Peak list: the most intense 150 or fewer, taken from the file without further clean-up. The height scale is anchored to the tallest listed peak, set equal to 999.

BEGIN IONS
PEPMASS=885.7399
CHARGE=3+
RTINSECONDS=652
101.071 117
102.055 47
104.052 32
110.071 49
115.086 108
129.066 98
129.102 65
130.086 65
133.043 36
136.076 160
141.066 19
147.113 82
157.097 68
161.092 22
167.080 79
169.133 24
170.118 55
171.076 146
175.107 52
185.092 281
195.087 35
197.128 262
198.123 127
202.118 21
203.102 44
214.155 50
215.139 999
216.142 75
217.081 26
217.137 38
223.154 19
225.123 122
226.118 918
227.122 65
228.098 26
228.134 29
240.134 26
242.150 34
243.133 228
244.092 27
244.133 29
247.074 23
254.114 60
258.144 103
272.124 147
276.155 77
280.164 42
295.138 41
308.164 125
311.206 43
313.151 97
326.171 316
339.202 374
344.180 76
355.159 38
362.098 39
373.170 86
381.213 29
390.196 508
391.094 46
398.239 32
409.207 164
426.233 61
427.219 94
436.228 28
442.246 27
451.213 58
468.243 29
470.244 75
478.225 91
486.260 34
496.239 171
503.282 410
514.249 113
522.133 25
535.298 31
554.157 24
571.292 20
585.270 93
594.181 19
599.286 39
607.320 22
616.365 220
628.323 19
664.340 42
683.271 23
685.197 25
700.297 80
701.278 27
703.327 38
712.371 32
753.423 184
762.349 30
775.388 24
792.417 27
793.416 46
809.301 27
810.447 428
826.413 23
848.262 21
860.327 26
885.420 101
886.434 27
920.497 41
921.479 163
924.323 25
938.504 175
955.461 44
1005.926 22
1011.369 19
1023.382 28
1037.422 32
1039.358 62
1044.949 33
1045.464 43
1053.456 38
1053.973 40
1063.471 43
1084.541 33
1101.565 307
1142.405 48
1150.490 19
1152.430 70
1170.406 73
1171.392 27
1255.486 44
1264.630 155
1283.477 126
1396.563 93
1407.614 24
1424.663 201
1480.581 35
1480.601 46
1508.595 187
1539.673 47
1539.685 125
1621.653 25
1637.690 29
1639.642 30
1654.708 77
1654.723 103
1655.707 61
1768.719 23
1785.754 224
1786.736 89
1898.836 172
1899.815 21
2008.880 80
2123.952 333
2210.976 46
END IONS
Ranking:
1. EITTSPQIMDDC[Carbamidomethyl]YYQGHILNEK | 99%
Theoretical neutral mass: 2654.1993 Da; Precursor error: -0.5 ppm; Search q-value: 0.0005; Measured neutral mass: 2654.198 Da; Residues the ladder does not order: E1-I2, P6-Q7
Peaks accounted for:
Q immonium 101.071
a1 102.055
M immonium 104.052
H immonium 110.071
y1-H2O 129.102
y1-NH3 130.086
C(cam) immonium 133.043
Y immonium 136.076
y1 147.113
internal-SP-CO 157.097
internal-SP-H2O 167.080
internal-TT-CO 175.107
internal-SP 185.092
internal-GH 195.087
internal-PQ-CO 198.123
internal-TT 203.102
internal-QI-CO 214.155
a2 215.139
a2 13C 216.142
b2-H2O 225.123
internal-PQ 226.118
internal-PQ 13C 227.122
internal-LN 228.134
internal-QI 242.150
b2 243.133
internal-NE 244.092
internal-MD 247.074
y2-H2O 258.144
y2 276.155
internal-SPQ-H2O 295.138
internal-SPQ 313.151
b3-H2O 326.171
internal-PQI 339.202
b3 344.180
internal-MDD 362.098
y3-NH3 373.170
y3 390.196
internal-DDC[Carbamidomethyl] 391.094
internal-SPQI 426.233
b4-H2O 427.219
internal-QGHI 436.228
internal-PQIM 470.244
y4-NH3 486.260
y4 503.282
b5-H2O 514.249
internal-MDDC[Carbamidomethyl] 522.133
internal-DDC[Carbamidomethyl]Y 554.157
internal-PQIMD 585.270
y5 616.365
internal-PQIMDD 700.297
y6 753.423
y7-NH3 793.416
y7 810.447
y8-H2O 920.497
y8-NH3 921.479
y8 938.504
y17-NH3^2 1053.973
y9-NH3 1084.541
y9 1101.565
y10 1264.630
y11 1424.663
y12 1539.685
y13-NH3 1637.690
y13 1654.723
y14-NH3 1768.719
y14 1785.754
y15 1898.836
y16-H2O 2008.880
y17 2123.952
y18 2210.976

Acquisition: Recorded for this sample: material: cells. Enzyme: trypsin. The measurements were made on Orbitrap Fusion Lumos.